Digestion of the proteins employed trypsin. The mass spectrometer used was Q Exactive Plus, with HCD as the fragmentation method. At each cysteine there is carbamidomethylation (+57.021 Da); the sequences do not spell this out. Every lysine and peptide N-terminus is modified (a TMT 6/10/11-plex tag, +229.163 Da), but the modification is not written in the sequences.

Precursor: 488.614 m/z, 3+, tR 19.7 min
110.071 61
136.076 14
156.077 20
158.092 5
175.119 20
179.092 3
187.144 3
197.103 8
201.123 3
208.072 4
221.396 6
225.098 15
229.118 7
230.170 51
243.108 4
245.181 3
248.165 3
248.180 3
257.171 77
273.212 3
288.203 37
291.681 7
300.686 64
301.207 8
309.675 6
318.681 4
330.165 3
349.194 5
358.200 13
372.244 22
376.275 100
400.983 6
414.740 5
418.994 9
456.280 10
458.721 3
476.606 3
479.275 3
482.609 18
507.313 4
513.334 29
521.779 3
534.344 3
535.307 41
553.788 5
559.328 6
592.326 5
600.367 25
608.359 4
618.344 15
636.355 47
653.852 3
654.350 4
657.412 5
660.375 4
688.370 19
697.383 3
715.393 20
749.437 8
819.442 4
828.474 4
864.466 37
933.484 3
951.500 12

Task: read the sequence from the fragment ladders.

Converting the precursor at m/z 488.614 (3+) to neutral mass gives 1462.820 Da.

The y series goes from the C-terminus, and its starting value is water plus a proton (19.018):
y1 376.275: +357.257 = K(+229.16)
y2 513.334: +137.059 = H
y3 600.367: +87.033 = S
y4 715.393: +115.026 = D
y5 828.474: +113.081 = L/I
Intact peptide (MH+) less the final y ion: 635.35 = a gap that this step does not resolve

b series read N-terminus first; origin at a proton (1.007):
b1 301.207: +300.200 = A with the terminal +229.16
b2 372.244: +71.037 = A
b3 535.307: +163.063 = Y
b4 636.355: +101.048 = T
b5 749.437: +113.082 = L/I
b6 864.466: +115.029 = D
b7 951.500: +87.034 = S
Difference between MH+ less water and the last b ion: 494.32 = possibly H + K(+229.16) (order not shown)

So the match is AAYTLDSHK, and its mass works out to 1462.819 Da. Caveat: nothing in these steps tells L from I.

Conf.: 99%
Explained peaks:
m/z 110.071: immonium H
m/z 136.076: immonium Y
m/z 197.103: int. SH-CO
m/z 201.123: int. LD-CO
m/z 225.098: int. SH
m/z 229.118: int. LD
m/z 230.170: whole tag
m/z 257.171: y2++
m/z 273.212: a1+
m/z 291.681: y3-H2O++
m/z 300.686: y3++
m/z 301.207: b1+
m/z 330.165: int. TLD
m/z 349.194: y4-H2O++
m/z 358.200: y4++
m/z 372.244: b2+
m/z 376.275: y1+
m/z 414.740: y5++
m/z 482.609: precursor-H2O+++
m/z 507.313: a3+
m/z 513.334: y2+
m/z 535.307: b3+
m/z 600.367: y3+
m/z 608.359: a4+
m/z 618.344: b4-H2O+
m/z 636.355: b4+
m/z 697.383: y4-H2O+
m/z 715.393: y4+
m/z 749.437: b5+
m/z 828.474: y5+
m/z 864.466: b6+
m/z 933.484: b7-H2O+
m/z 951.500: b7+